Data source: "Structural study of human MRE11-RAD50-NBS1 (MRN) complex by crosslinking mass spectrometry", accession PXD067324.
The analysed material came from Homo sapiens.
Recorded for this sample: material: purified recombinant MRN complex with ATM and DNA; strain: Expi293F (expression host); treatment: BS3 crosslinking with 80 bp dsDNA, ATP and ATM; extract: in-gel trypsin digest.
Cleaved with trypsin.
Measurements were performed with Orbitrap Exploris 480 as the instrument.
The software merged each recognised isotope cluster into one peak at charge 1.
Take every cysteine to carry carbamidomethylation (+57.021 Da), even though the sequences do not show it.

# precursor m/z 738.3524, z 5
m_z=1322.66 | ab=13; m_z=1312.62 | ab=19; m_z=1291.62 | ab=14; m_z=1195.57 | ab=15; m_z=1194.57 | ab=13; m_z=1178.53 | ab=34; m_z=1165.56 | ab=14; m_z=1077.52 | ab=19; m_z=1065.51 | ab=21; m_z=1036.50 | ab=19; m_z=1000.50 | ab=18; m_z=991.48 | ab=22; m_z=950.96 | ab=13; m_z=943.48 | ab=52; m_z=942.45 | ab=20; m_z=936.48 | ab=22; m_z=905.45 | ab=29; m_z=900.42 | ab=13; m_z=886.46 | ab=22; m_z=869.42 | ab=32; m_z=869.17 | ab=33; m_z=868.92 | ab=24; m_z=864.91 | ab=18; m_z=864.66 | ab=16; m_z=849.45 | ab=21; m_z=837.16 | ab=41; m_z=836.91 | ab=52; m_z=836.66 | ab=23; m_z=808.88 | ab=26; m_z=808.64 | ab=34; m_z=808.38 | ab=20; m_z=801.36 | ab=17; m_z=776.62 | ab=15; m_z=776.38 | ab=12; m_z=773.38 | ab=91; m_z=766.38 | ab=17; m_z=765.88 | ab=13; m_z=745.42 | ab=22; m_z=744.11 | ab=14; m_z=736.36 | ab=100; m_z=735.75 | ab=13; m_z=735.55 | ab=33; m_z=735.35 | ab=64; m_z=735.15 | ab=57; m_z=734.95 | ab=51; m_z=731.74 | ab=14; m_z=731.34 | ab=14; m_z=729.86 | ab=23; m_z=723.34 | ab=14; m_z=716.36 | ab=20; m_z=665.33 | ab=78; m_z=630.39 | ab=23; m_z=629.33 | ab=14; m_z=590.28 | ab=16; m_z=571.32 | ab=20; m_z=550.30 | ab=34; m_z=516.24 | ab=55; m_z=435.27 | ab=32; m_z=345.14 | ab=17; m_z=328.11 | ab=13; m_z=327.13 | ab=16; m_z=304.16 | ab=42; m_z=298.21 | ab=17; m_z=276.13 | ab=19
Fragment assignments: {"327.13": "b3-H2O", "328.11": "b3-NH3", "345.14": "b3", "435.27": "y3", "550.30": "y4", "665.33": "y5", "734.95": "precursor-NH3^5", "735.15": "precursor-NH3^5 isotope", "735.35": "precursor-NH3^5 2nd isotope", "735.55": "precursor-NH3^5 3rd isotope", "736.36": "y6", "765.88": "y13++", "766.38": "y13++ isotope", "849.45": "y7", "936.48": "y8", "942.45": "y16-NH3++", "950.96": "y16++", "991.48": "y24+++", "1000.50": "y17++", "1077.52": "y26+++", "1194.57": "y10", "1195.57": "y10 isotope", "1322.66": "y11"}
ID: NTELEEWLRQEMEVQNQHAKEESLADDLFR
Confidence in the match: high, 99%
Modifications: none
Formula: C157H243N45O56S
Calculated mass: 3686.7271 Da
Error: -0.4 ppm
Bond coverage: 14 of 29
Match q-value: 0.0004
From protein: Nibrin (NBN, O60934)